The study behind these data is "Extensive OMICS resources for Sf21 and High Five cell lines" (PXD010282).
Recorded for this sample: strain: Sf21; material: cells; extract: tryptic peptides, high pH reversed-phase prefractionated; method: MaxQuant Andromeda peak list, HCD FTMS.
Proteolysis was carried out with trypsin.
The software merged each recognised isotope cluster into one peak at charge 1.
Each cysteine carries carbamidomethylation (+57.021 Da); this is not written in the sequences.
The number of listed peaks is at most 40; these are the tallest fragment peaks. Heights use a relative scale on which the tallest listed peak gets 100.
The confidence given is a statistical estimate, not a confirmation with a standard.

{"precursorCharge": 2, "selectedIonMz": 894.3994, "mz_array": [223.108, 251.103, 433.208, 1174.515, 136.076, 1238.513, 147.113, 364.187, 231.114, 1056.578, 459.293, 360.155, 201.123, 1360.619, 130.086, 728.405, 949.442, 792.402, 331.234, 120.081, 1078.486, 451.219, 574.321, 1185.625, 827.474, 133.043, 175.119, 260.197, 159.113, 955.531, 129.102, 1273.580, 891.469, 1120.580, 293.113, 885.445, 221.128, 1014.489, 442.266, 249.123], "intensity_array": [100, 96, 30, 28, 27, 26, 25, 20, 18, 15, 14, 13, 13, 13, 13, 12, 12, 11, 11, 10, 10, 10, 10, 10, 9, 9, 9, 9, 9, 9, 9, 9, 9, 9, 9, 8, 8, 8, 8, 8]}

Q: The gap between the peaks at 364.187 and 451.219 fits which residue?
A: The residue matching the gap of 87.032 is serine (S), residue mass 87.032.

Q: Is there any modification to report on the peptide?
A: Yes. To be listed: oxidation on M10.

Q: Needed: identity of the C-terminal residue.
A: That is lysine (K).

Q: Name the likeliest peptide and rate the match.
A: SYLSVCENNM[Oxidation]DQAIK
Assignment confidence: 0.99

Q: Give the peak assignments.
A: 147.113 -> y1, 260.197 -> y2, 331.234 -> y3, 459.293 -> y4, 574.321 -> y5, 949.442 -> y8, 1078.486 -> y9, 1238.513 -> y10, 251.103 -> b2, 364.187 -> b3, 451.219 -> b4, 129.102 -> y1-H2O, 130.086 -> y1-NH3, 442.266 -> y4-NH3, 885.445 -> y8-CH4SO, 1014.489 -> y9-CH4SO, 1174.515 -> y10-CH4SO, 1273.580 -> y11-CH4SO, 1360.619 -> y12-CH4SO, 433.208 -> b4-H2O, 223.108 -> a2, 201.123 -> int LS, 133.043 -> imm C(cam), 136.076 -> imm Y

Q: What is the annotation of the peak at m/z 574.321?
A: m/z 574.321 corresponds to y5, i.e. the last 5 residues (DQAIK), charge 1+.

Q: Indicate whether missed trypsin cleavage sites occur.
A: No.

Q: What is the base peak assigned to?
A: The peak at m/z 223.108 is a2: the first 2 residues (SY), charge 1+, minus CO.

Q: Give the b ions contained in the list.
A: b2, b3 and b4.